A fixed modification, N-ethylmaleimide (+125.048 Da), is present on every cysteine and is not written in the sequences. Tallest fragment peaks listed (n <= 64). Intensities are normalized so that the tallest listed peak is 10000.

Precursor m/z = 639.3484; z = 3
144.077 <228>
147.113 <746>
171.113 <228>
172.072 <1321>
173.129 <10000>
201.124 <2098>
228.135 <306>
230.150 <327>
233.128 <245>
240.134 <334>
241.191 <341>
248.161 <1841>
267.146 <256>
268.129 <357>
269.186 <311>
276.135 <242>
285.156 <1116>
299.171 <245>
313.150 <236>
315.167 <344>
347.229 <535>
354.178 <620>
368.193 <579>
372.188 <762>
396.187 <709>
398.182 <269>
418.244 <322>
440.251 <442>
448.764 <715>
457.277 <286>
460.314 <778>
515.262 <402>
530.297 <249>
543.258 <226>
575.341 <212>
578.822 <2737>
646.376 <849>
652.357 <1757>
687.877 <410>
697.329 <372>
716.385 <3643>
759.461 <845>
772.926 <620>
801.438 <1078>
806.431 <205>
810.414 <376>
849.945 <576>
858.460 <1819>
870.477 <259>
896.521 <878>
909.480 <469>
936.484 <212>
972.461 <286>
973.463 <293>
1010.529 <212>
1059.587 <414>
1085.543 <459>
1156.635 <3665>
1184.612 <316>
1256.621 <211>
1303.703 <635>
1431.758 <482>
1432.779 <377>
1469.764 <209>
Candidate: SINGLGAFPYHLADIVTK, confident, 99%
Modified residues: none | Calculated mass: 1915.0203 Da | Mass error: +1.6 ppm | Share of listed intensity explained: 84% | Cleavages seen: 16 of 17 | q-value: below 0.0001 | Neutral mass: 1915.023 Da | Residues whose order the peaks leave open: S1-I2
Annotation: 144.077 (int NG-CO), 147.113 (y1), 171.113 (int GL), 172.072 (int NG), 173.129 (a2), 201.124 (b2), 228.135 (int IN), 230.150 (y2-H2O), 248.161 (y2), 276.135 (int GAF), 285.156 (int ING), 299.171 (int GLGA), 315.167 (b3), 347.229 (y3), 354.178 (b4-H2O), 372.188 (b4), 398.182 (int PYH), 440.251 (y8-NH3²⁺), 448.764 (y8²⁺), 460.314 (y4), 530.297 (y9²⁺), 575.341 (y5), 578.822 (y10²⁺), 646.376 (y6), 652.357 (y11²⁺), 687.877 (y12²⁺), 697.329 (int PYHLAD), 716.385 (y13²⁺), 759.461 (y7), 772.926 (y14²⁺), 801.438 (y15²⁺), 849.945 (y16-NH3²⁺), 858.460 (y16²⁺), 896.521 (y8), 1059.587 (y9), 1156.635 (y10), 1303.703 (y11), 1431.758 (y13)

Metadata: In terms of species, the sample is from Drosophila melanogaster. The sample: strain: S2R+; material: cells; genotype: control knockdown (lacZ dsRNA). Protease used: trypsin. For these measurements the instrument was Q Exactive Plus and fragmentation was done by HCD.